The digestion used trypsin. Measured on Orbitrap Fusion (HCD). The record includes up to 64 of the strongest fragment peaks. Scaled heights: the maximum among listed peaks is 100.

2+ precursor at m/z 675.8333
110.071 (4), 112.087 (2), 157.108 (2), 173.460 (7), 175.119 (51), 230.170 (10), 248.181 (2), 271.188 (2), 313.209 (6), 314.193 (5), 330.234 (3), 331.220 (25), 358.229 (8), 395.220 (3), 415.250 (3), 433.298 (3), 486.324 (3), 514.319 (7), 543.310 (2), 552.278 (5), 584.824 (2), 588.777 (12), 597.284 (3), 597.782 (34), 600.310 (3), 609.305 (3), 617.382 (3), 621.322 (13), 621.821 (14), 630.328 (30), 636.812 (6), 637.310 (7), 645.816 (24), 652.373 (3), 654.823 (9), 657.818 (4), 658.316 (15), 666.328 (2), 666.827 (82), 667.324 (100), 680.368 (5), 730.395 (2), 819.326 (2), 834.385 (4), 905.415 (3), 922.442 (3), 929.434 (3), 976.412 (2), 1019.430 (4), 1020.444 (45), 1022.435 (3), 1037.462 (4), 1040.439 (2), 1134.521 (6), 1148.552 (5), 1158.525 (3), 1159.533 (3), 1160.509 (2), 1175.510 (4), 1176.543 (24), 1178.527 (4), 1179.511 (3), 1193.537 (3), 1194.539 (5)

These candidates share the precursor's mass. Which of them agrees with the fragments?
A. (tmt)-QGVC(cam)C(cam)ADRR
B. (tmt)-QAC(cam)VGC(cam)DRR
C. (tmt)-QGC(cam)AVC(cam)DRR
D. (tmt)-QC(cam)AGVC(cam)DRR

Answer: A

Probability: 99%
Fragment annotation: 175.119 y1, 331.220 y2, 358.229 b1, 415.250 b2, 514.319 b3, 834.385 b5, 905.415 b6, 1020.444 b7, 1176.543 b8, 588.777 b8²⁺, 157.108 y1-H2O, 313.209 y2-H2O, 314.193 y2-NH3, 976.412 y8-NH3, 1158.525 b8-H2O, 330.234 a1, 486.324 a3, 1148.552 a8, 666.827 precursor-H2O²⁺, 667.324 precursor-NH3²⁺, 112.087 imm(R-NH3), 230.170 whole tag, 1159.533 b8-H2O+i